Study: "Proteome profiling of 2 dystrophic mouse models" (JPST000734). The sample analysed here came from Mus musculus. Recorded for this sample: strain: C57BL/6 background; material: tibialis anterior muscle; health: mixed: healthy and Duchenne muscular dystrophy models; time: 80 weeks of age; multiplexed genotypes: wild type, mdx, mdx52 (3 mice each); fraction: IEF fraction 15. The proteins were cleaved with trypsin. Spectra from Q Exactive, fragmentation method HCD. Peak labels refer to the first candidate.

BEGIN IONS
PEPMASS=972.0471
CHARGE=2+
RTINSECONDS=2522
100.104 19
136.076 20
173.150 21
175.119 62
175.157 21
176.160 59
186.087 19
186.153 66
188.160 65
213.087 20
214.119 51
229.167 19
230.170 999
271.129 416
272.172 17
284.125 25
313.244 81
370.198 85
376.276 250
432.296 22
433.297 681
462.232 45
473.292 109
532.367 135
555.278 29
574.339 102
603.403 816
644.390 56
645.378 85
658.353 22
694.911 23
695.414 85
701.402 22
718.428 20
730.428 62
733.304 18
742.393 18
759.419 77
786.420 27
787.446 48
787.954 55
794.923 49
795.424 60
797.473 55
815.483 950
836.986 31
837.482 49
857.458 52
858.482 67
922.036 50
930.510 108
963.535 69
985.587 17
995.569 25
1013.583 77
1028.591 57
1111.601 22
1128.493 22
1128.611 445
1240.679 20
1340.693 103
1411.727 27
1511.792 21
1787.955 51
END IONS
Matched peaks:
ion	m/z
y1 +K(+229.16)	376.276
y2 +G	433.297
y3 +V	532.367
y4 +A	603.403
y5 +D	718.428
y6 +P	815.483
y7 +D	930.510
b7	1013.583
b8 +D	1128.611
b10 +PD	1340.693
b11 +A	1411.727
y5-NH3	701.402
y6-H2O	797.473
b7-H2O	995.569
a7	985.587
parent-NH3++	963.535
int. NA	186.087
int. DP	213.087
int. VN	214.119
int. PDA	284.125
tag ion	230.170
Putative IDs:
- (+229.16)-GIVNATK(+100.02)DPDAVGK(+229.16) [good, 85%]
Modified residues: a TMT 6/10/11-plex tag on the N-terminus, succinylation on K7 and a TMT 6/10/11-plex tag on K14; Formula: C79[13C]8H145N19[15N]2O28; Calculated mass: 1942.0777 Da; Precursor mass error: +1.0 ppm; Cleavages seen: 7 of 13; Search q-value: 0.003; Protein's organism: Mus musculus; Neutral mass: 1942.080 Da